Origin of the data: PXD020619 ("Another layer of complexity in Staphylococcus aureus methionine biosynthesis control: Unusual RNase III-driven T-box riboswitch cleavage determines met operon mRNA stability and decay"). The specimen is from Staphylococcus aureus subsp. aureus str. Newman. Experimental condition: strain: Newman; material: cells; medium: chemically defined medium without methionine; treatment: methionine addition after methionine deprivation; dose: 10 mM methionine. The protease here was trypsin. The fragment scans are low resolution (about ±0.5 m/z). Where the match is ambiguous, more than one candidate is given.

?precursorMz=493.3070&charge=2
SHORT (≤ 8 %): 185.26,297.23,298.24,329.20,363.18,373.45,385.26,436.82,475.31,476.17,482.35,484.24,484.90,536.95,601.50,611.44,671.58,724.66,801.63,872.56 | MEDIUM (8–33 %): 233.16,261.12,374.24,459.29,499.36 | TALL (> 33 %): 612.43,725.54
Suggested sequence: LFLINSLR(+10)
How sure: low
Competing matches: IFLINSLR(+10) (low)
Leucine and isoleucine cannot be told apart here.
Neutral mass: 984.599 Da
Peak assignments (first sequence): y1 +R(+10) = 185.26 | y2 +L = 298.24 | y3 +S = 385.26 | y4 +N = 499.36 | y5 +I = 612.43 | y6 +L = 725.54 | y6^2+ = 363.18 | y7 +F = 872.56 | y7^2+ = 436.82 | b2 +LF = 261.12 | b3 +L = 374.24 | b5 +IN = 601.50 | b7 +SL = 801.63 | y4-17 = 482.35 | a2 = 233.16 | a4 = 459.29 | parent-18^2+ = 484.24